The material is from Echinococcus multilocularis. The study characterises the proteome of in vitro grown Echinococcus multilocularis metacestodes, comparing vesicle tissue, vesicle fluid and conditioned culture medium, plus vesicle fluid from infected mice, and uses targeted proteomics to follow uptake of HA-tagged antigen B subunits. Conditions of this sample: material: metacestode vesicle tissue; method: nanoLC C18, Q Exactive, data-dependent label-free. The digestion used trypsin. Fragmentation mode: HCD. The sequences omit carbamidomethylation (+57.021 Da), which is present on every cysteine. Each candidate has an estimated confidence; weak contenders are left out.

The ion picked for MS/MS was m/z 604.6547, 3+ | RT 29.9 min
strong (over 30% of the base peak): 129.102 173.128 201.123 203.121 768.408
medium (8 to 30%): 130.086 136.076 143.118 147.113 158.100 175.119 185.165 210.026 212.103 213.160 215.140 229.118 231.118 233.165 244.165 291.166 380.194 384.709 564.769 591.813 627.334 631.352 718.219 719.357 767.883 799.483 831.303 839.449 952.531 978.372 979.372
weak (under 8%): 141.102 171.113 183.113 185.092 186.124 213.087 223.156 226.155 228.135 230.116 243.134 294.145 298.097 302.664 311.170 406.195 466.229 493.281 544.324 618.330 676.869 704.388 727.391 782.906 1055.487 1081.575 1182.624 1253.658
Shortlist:
- MVQTVATELAHSAAVQR, probability 99%
Modifications: none
Monoisotopic mass: 1810.9360 Da
Mass error: +3.5 ppm
Explained intensity: 29%
Backbone bonds with an ion: 12 of 16
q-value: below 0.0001
Taxon: Echinococcus multilocularis
Order taken from the database: M1-V2, A13-Q16
Peak assignments: 175.119 y1; 544.324 y5; 631.352 y6; 768.408 y7; 384.709 y7²⁺; 839.449 y8; 952.531 y9; 1081.575 y10; 1182.624 y11; 591.813 y11²⁺; 1253.658 y12; 627.334 y12²⁺; 676.869 y13²⁺; 727.391 y14²⁺; 231.118 b2; 618.330 y12-H2O²⁺; 782.906 y15-NH3²⁺; 203.121 a2